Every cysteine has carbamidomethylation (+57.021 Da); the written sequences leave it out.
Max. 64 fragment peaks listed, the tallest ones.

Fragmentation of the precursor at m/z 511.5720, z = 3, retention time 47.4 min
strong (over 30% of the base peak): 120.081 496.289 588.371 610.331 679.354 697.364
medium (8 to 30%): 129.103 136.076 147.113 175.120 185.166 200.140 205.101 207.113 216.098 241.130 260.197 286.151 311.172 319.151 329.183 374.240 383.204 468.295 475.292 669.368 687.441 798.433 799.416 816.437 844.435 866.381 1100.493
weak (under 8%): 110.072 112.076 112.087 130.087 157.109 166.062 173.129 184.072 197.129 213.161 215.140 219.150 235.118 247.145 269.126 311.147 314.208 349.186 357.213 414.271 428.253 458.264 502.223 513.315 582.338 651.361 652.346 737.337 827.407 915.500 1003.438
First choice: MTSIPHEFDNWR (prob. 90%)
Explained intensity: 21% | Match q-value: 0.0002 | Measured neutral mass: 1531.694 Da | Stretches of unproven order: M1-I4, F8-W11
Marked peaks: y1 = 175.120 | y5 = 737.337 | y6 = 866.381 | y7 = 1003.438 | y7^2 = 502.223 | y8 = 1100.493 | y1-H2O = 157.109 | a2 = 205.101 | imm(H) = 110.072 | imm(R-NH3) = 112.087 | imm(F) = 120.081
Apparently also in the isolation window: REPLNSFVITNIK, charge 3, m/z 510.96; its peaks: y1 = 147.113 | y2 = 260.197 | b2 = 286.151 | y3 = 374.240 | b3 = 383.204 | b4 = 496.289 | y5 = 588.371 | b5 = 610.331 | y6 = 687.441 | b6 = 697.364 | b7 = 844.435

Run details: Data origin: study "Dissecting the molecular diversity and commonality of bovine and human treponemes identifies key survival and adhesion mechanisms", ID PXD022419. Conditions of this sample: material: cell pellet. Digestion enzyme: trypsin. Source instrument: Q Exactive.